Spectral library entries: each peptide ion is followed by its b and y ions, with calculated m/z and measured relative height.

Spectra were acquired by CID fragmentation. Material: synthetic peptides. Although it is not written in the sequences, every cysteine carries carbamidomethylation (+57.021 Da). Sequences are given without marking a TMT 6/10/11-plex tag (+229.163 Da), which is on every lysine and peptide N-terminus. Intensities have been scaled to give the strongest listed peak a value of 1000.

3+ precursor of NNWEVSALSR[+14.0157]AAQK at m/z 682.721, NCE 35
637.3931 1000 [y10++]
646.4086 1000 [y4+]
773.3780 780 [b4+]
575.3714 680 [y3+]
794.9540 650 [y12++]
851.9755 630 [y13++]
376.2757 480 [y1+]
701.9144 470 [y11++]
872.4464 410 [b5+]
1030.5155 380 [b7+]
504.3343 350 [y2+]
644.3354 310 [b3+]
587.8589 270 [y9++]
1143.5996 270 [b8+]
458.2561 250 [b2+]
835.9442 230 [b13++]
959.4784 210 [b6+]
344.2131 190 [b1+]
700.8778 170 [b10++]
1230.6316 120 [b9+]
771.9149 110 [b12++]
544.3429 100 [y8++]
736.3964 100 [b11++]
452.2823 70 [y6++]
408.7663 60 [y5++]
508.8243 50 [y7++]
1174.7106 50 [y9+]
816.5253 40 [y5+]
1016.6414 30 [y7+]
1273.7789 30 [y10+]
323.7079 20 [y4++]
903.5573 20 [y6+]
1087.6785 20 [y8+]
1402.8215 20 [y11+]

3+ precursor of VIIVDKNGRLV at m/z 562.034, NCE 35
458.3005 1000 [y6++]
769.5021 380 [b5+]
678.4323 300 [y10++]
442.3227 110 [b2+]
329.2386 100 [b1+]
620.9051 70 [b7++]
621.8902 60 [y9++]
555.4067 50 [b3+]
649.4158 50 [b8++]
654.4752 40 [b4+]
515.8140 30 [y7++]
231.1703 20 [y2+]
444.2929 20 [y4+]
565.3481 10 [y8++]
784.0084 10 [b10++]
915.5937 10 [y6+]

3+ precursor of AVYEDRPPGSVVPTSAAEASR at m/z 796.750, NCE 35
848.9343 1000 [y17++]
889.4374 710 [y9+]
1028.5310 620 [b18++]
750.4064 590 [b12++]
692.3817 520 [b4+]
713.3702 510 [y15++]
807.4086 490 [b5+]
1044.5215 440 [y20++]
1425.7333 430 [y15+]
482.2585 420 [b6++]
994.9872 410 [y19++]
700.8722 330 [b11++]
963.5097 310 [b6+]
1107.5657 310 [b20++]
1064.0496 220 [b19++]
400.2757 200 [b2+]
928.4912 200 [b16++]
988.5058 200 [y10+]
333.1881 190 [y3+]
563.3391 190 [b3+]
301.2073 160 [b1+]
664.8439 140 [y14++]
691.3369 130 [y7+]
892.9727 120 [b15++]
913.4556 100 [y18++]
1087.5742 100 [y11+]
1499.8055 90 [b12+]
607.8220 80 [b9++]
445.2223 70 [y9++]
533.2678 70 [y5+]
651.3380 70 [b10++]
1328.6804 70 [y14+]
1174.6062 60 [y12+]
1231.6277 60 [y13+]
604.3049 50 [y6+]
530.7849 40 [b7++]
579.3113 40 [b8++]
302.6561 30 [y6++]
1400.7372 30 [b11+]
462.2307 20 [y4+]
544.2908 20 [y11++]
616.3175 20 [y13++]
792.3846 20 [y8+]
1060.5625 20 [b7+]
262.1510 10 [y2+]
494.7565 10 [y10++]
587.8068 10 [y12++]
1157.6152 10 [b8+]
1214.6367 10 [b9+]

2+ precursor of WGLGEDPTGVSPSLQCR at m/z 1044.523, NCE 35
887.4460 1000 [b6+]
1201.5994 910 [y11+]
772.4191 100 [b5+]
847.4091 100 [y7+]
760.3770 80 [y6+]
1241.6364 70 [b10+]
1003.4990 60 [y9+]
473.2710 50 [b2+]
586.3550 50 [b3+]
1502.6904 50 [y14+]
1672.7959 50 [y16+]
1316.6263 40 [y12+]
416.2495 30 [b1+]
1328.6685 30 [b11+]
643.3765 20 [b4+]
946.4775 20 [y8+]
1085.5465 20 [b8+]
1142.5680 20 [b9+]
463.2082 10 [y3+]
1445.6689 10 [y13+]
1615.7744 10 [y15+]
1913.9265 10 [b16+]

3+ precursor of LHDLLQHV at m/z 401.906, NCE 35
362.7030 1000 [y6++]
298.1737 840 [b3++]
354.7157 530 [b4++]
543.8165 440 [b7++]
475.2870 360 [b6++]
496.2878 330 [y4+]
240.6602 290 [b2++]
343.2543 170 [b1+]
609.3719 170 [y5+]
480.3132 140 [b2+]
255.1452 120 [y2+]
383.2037 120 [y3+]
724.3988 120 [y6+]
595.3401 110 [b3+]
411.2578 100 [b5++]
949.5668 50 [b6+]
708.4242 40 [b4+]
821.5082 40 [b5+]
248.6475 30 [y4++]
305.1896 30 [y5++]
431.2325 30 [y7++]
128.0762 20 [y2++]
118.0863 10 [y1+]

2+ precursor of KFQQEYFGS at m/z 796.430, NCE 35
641.8635 1000 [b6++]
560.3318 720 [b5++]
715.3976 650 [b7++]
743.9084 490 [b8++]
495.8105 90 [b4++]
587.4281 70 [b1+]
1119.6562 70 [b5+]
862.5551 60 [b3+]
990.6136 50 [b4+]
1282.7196 40 [b6+]
734.4965 30 [b2+]
730.3043 10 [y6+]

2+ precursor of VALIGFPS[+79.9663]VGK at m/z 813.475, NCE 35
830.5338 1000 [b6+]
626.4438 760 [b4+]
513.3598 420 [b3+]
699.3640 340 [y4+]
796.4167 340 [y5+]
683.4653 330 [b5+]
532.3656 300 [y3+]
1000.5066 260 [y7+]
433.2972 220 [y2+]
472.2462 220 [y6++]
376.2757 180 [y1+]
400.2757 180 [b2+]
1113.5907 140 [y8+]
329.2386 120 [b1+]
943.4852 70 [y6+]
1226.6747 60 [y9+]
1250.6747 50 [b10+]
1297.7119 50 [y10+]
649.3596 40 [y10++]
557.2990 20 [y8++]
613.8410 20 [y9++]
1193.6533 20 [b9+]
398.7120 10 [y5++]
927.5865 10 [b7+]

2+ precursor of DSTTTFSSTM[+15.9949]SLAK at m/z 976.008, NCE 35
882.4406 1000 [b6+]
376.2757 778 [y1+]
447.3128 694 [y2+]
735.3722 694 [b5+]
647.4290 611 [y4+]
1069.5760 583 [y8+]
345.1971 556 [b1+]
634.3245 444 [b4+]
1216.6445 389 [y9+]
533.2769 361 [b3+]
1606.8196 333 [y13+]
1575.7410 306 [b13+]
560.3969 278 [y3+]
1056.5046 278 [b8+]
1157.5524 278 [b9+]
1317.6921 278 [y10+]
432.2292 250 [b2+]
895.5120 194 [y6+]
1418.7399 194 [y11+]
1504.7039 194 [b12+]
794.4644 111 [y5+]
982.5441 111 [y7+]
1304.5878 111 [b10+]
1391.6198 111 [b11+]
1519.7875 83 [y12+]

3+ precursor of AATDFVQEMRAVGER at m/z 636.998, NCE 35
867.9377 1000 [b14++]
588.3190 960 [b4+]
661.3377 870 [y11++]
735.3875 340 [b5+]
409.7187 330 [y7++]
804.8936 180 [y14++]
834.4559 170 [b6+]
531.2885 160 [y5+]
689.8530 120 [b10++]
803.4164 120 [b13++]
1091.5570 120 [b8+]
774.9057 100 [b12++]
361.1830 70 [y3+]
725.3715 70 [b11++]
230.6293 60 [y4++]
301.2073 60 [b1+]
460.2514 60 [y4+]
769.3750 60 [y13++]
344.1985 50 [y6++]
372.2444 50 [b2+]
473.2921 50 [b3+]
587.8035 50 [y10++]
962.5145 50 [b7+]
474.2400 30 [y8++]
538.2693 20 [y9++]
718.8512 20 [y12++]
818.4301 20 [y7+]
304.1616 10 [y2+]
1222.5975 10 [b9+]